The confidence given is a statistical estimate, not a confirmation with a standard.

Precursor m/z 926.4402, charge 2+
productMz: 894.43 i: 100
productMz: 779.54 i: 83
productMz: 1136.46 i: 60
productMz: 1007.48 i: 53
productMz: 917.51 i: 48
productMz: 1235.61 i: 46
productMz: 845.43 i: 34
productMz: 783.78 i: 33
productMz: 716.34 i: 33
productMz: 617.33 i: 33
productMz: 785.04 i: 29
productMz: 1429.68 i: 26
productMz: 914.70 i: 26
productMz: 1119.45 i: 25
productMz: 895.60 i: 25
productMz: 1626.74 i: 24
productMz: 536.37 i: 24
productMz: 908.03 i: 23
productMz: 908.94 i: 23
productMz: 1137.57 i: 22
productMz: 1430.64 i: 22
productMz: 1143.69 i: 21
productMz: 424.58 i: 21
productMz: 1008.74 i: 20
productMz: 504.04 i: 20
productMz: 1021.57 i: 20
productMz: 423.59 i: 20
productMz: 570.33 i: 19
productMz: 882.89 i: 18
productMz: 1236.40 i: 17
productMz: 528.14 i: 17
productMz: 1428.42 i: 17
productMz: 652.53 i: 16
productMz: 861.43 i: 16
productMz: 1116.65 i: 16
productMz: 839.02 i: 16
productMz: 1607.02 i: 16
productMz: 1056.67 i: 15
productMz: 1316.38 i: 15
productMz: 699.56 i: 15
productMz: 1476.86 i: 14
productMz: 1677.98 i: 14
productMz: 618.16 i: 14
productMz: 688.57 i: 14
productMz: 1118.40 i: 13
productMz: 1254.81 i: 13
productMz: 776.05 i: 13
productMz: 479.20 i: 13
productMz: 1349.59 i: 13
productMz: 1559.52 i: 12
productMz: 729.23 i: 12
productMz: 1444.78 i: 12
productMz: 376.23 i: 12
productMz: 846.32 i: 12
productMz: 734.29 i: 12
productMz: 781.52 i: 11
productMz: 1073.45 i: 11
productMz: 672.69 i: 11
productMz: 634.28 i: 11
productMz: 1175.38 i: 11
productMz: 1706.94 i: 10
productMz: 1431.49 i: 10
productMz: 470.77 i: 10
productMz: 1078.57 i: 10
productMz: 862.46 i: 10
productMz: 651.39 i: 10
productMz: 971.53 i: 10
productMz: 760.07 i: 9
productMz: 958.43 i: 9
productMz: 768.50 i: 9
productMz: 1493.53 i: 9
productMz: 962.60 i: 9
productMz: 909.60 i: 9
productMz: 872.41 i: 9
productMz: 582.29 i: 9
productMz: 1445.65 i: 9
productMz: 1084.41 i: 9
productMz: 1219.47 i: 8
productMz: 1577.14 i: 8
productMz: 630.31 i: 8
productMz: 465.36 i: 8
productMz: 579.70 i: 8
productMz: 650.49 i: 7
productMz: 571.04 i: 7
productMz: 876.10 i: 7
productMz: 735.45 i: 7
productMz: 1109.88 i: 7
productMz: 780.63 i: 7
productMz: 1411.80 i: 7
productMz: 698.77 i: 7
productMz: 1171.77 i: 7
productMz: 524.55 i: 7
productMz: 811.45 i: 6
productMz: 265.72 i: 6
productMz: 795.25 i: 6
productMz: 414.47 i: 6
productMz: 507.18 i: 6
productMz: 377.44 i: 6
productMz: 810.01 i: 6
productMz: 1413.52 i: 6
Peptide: M(+15.99)VEQIVELDENLM(+15.99)EK
Posterior probability: 99%
Mods: oxidation on M1 and oxidation on M13
Mass error: +0.9 ppm
Intensity explained: 41%
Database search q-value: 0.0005
Source protein: Elongation factor G (fusA, A0A1M5ZRX4)
Species: Butyrivibrio fibrisolvens
Residues whose order the peaks leave open: M1-E3, Q4-I5, M13-K15
Peaks accounted for: 894.43 y7 | 779.54 y6 | 1136.46 y9 | 1007.48 y8 | 917.51 precursor-H2O 2+ | 1235.61 y10 | 845.43 b7 | 716.34 b6 | 617.33 b5 | 1429.68 b12 | 895.60 y7 iso1 | 536.37 y4 | 1137.57 y9 iso1 | 1430.64 b12 iso1 | 1476.86 y12 | 618.16 b5 iso1 | 376.23 b3 | 846.32 b7 iso1 | 1073.45 b9 | 958.43 b8 | 650.49 y5 | 780.63 y6 iso1 | 1411.80 b12-H2O

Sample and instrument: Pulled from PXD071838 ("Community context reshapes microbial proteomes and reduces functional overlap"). Pellets sonicated, supernatant proteins enriched with StrataClean beads; SDS-PAGE lanes cut and in-gel digested (pairwise pellets: S-Trap plus basic pH RP fractionation). C18 nanoLC 100 min gradient, CID on LTQ Orbitrap, Orbitrap Velos Pro or Orbitrap Elite. The peptides come from proteins digested with trypsin. Fragmentation technique: CID. Fragments were measured at unit resolution, so match them within 0.5 m/z.